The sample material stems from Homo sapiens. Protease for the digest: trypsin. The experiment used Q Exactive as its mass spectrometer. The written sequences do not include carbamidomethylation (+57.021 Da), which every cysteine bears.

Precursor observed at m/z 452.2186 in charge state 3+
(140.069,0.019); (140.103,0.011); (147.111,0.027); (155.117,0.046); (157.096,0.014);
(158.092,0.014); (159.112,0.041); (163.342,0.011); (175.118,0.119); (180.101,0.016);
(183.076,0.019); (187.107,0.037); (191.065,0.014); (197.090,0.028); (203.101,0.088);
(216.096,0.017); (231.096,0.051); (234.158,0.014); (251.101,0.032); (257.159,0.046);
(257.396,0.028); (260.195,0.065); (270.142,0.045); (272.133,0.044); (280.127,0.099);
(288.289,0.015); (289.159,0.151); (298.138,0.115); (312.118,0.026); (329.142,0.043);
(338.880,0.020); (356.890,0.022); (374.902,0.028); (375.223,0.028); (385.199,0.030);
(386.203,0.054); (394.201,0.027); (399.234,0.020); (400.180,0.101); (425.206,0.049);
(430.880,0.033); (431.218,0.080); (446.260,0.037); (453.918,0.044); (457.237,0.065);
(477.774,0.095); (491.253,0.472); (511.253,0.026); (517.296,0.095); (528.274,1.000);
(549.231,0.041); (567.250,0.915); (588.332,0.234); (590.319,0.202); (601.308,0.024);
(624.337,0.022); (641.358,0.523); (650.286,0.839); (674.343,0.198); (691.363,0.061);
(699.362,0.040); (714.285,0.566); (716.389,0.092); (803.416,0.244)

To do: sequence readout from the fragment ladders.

Charge 3+ and m/z 452.2186 put the neutral mass of the precursor at 1353.634 Da.

y series from the C-terminal end, starting value H2O + H+ (19.018):
y1 175.118: +156.100 = R
y2 289.159: +114.041 = N
y4 567.250: +278.091 = tentatively D + Y, or F + M, or M + M(+15.99), order unknown
y5 714.285: +147.035 = M(+15.99)
From: last y ion; to: whole peptide (MH+); difference: 640.36 = a stretch of undetermined residues

The b ions, taken from the N-terminus, build up from a proton (1.007):
b2 257.159: +256.152 = tentatively K + Q, order unknown
b3 386.203: +129.044 = E
b4 457.237: +71.034 = A
b5 528.274: +71.037 = A
b6 641.358: +113.084 = L/I

So far the sequence reads (256.152 Da)EAALM(ox)(278.091 Da)NR, with masses in place of the unread parts. Read L as L or I.

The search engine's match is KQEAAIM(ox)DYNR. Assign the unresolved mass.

Gap 256.152 -> KQ (256.154)
Gap 278.091 -> DY (278.090)
Total: 1353.635 Da calculated, 1353.634 Da from the precursor.

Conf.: 0.99
Fragment ions:
158.092	y1-NH3
175.118	y1
257.159	b2
272.133	y2-NH3
289.159	y2
329.142	int(QEA)
386.203	b3
400.180	int(QEAA)
457.237	b4
511.253	b5-NH3
528.274	b5
567.250	y4
624.337	b6-NH3
641.358	b6
650.286	y5-CH4SO
714.285	y5